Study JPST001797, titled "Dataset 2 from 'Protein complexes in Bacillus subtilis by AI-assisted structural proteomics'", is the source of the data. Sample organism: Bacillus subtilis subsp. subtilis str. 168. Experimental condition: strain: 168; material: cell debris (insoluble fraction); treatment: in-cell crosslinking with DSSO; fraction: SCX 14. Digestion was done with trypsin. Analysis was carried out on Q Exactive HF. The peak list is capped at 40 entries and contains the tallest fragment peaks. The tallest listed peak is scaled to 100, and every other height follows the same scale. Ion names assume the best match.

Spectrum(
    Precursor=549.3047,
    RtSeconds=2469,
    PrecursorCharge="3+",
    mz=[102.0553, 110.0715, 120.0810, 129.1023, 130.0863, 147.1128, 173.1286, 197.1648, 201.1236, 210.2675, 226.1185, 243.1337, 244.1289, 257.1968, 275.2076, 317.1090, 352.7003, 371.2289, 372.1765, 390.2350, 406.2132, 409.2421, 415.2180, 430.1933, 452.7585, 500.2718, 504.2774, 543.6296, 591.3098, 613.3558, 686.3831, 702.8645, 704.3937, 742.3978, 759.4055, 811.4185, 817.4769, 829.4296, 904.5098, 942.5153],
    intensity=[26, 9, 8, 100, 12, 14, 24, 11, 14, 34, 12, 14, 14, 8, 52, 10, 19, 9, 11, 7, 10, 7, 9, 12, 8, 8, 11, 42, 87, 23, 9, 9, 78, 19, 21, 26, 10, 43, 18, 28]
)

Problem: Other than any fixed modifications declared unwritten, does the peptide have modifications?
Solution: No.

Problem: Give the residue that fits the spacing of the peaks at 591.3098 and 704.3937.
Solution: A residue mass of 113.0841, that of leucine or isoleucine (L/I), matches the observed gap of 113.0839.

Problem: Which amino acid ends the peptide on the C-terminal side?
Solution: Lysine, symbol K.

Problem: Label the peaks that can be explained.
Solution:
E immonium 102.0553
y1-H2O+ 129.1023
y1-NH3+ 130.0863
y1+ 147.1128
int(SI-CO) 173.1286
int(SI) 201.1236
int(IE) 243.1337
y4-NH3++ 244.1289
y2-H2O+ 257.1968
y2+ 275.2076
int(SND) 317.1090
y6++ 352.7003
b3+ 371.2289
int(IEE) 372.1765
y3+ 390.2350
b7-H2O++ 406.2132
y7++ 409.2421
b7++ 415.2180
int(LSND) 430.1933
y8++ 452.7585
b4+ 500.2718
y4+ 504.2774
p-NH3+++ 543.6296
y5+ 591.3098
b5+ 613.3558
y6-H2O+ 686.3831
y12++ 702.8645
y6+ 704.3937
b6+ 742.3978
y13++ 759.4055
b7-H2O+ 811.4185
y7+ 817.4769
b7+ 829.4296
y8+ 904.5098
b8+ 942.5153

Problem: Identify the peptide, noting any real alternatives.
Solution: KIEELESILSNDKK, 99%

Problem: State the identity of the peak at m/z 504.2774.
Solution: m/z 504.2774 is y4+: the last 4 residues (NDKK), charge 1+.

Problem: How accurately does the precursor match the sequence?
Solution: Against the calculated m/z of 549.3051, the error is -0.7 ppm.

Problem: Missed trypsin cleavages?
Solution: Total missed: 2 (after K1 and K13).

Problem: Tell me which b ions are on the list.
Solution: b3, b4, b5, b6, b7 and b8.